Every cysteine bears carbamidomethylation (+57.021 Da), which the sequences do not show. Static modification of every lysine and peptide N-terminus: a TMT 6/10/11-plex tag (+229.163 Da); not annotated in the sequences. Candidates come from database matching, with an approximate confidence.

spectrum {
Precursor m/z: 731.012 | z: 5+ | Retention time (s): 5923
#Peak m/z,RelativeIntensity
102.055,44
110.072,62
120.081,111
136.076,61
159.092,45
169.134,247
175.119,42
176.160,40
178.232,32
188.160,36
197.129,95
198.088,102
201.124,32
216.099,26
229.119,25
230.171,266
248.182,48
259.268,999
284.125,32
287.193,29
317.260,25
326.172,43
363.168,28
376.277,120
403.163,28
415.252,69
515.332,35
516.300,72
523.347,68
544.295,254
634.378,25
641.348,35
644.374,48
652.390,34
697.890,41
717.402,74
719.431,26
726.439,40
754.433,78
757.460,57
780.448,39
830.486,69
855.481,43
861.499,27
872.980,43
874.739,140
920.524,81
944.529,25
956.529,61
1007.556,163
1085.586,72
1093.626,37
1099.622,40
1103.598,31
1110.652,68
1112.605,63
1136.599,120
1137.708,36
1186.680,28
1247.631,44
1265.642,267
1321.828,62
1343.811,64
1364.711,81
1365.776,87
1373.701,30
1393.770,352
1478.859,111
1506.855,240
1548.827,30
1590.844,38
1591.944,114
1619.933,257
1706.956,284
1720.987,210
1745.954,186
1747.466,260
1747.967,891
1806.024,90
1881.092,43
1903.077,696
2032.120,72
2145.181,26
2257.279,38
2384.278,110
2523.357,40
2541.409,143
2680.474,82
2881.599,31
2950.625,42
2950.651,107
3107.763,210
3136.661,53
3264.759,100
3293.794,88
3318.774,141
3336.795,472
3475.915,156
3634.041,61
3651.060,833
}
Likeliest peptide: GQEPITVRPGELLEPVSFEAIKQEFK with a sodium ion in place of a proton (+21.982 Da) (unlocalised) (90%)
Protein's organism: Bacillus subtilis
Identified fragments: 102.055 immonium E, 120.081 immonium F, 230.171 whole tag, 284.125 internal PGE, 287.193 b1+, 326.172 internal EPV, 376.277 y1+, 415.252 b2+, 516.300 a3+, 523.347 y2+, 544.295 b3+, 634.378 y3-H2O+, 641.348 b4+, 652.390 y3+, 726.439 a5+, 754.433 b5+, 780.448 y4+, 855.481 b6+, 1093.626 b8-NH3+, 1110.652 b8+, 1137.708 y5+, 1321.828 y7+, 1365.776 a11+, 1393.770 b11+, 1478.859 a12+, 1506.855 b12+, 1591.944 a13+, 1619.933 b13+, 1706.956 y10+, 1806.024 y11+, 1903.077 y12+, 2032.120 b17+, 2541.409 y18+, 2680.474 y19-NH3+, 3107.763 y23+, 3651.060 precursor+

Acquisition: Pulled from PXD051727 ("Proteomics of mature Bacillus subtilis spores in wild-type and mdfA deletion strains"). Organism(s): Bacillus subtilis PY79. The sample: strain: PY79; material: mature spores; extract: high pH reversed-phase peptide fraction; fraction: 5. enzyme=trypsin. Data were collected on Orbitrap Fusion.